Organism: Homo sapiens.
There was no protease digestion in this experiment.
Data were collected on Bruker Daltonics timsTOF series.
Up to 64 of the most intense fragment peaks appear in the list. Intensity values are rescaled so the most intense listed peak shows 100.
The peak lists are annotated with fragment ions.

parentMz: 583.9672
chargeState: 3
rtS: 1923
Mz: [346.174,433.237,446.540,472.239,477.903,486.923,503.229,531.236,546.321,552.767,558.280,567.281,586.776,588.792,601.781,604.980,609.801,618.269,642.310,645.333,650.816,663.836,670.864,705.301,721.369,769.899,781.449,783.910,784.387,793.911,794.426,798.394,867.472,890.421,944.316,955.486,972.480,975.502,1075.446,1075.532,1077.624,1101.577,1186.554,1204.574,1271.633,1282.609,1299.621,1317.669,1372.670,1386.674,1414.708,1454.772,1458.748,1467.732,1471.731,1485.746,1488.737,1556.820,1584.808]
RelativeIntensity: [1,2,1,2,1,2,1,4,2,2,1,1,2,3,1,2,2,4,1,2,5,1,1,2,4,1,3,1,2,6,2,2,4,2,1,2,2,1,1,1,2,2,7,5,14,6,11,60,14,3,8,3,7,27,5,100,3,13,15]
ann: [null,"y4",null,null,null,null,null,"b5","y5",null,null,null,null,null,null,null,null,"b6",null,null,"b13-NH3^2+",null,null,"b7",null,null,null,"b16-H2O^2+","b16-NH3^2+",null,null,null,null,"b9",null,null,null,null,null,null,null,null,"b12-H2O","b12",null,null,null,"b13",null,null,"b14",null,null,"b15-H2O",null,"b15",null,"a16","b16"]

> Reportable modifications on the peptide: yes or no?
Modifications to report: none.

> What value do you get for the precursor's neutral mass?
M = (m/z − 1.00728) × 3 = 1748.880 Da.

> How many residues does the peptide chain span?
It contains 17 residues.

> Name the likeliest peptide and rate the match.
SEKGESSGKNVTLPAVF
Assignment confidence: high

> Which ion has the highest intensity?
The peak at m/z 1485.746 belongs to b15, i.e. the first 15 residues (SEKGESSGKNVTLPA), charge 1+.

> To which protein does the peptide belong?
Large ribosomal subunit protein uL4 (RPL4, P36578), residues 12 to 28.

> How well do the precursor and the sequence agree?
The error is -8.4 ppm relative to the theoretical m/z of 583.9721.

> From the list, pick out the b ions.
b5, b6, b7, b9, b12, b13, b14, b15 and b16.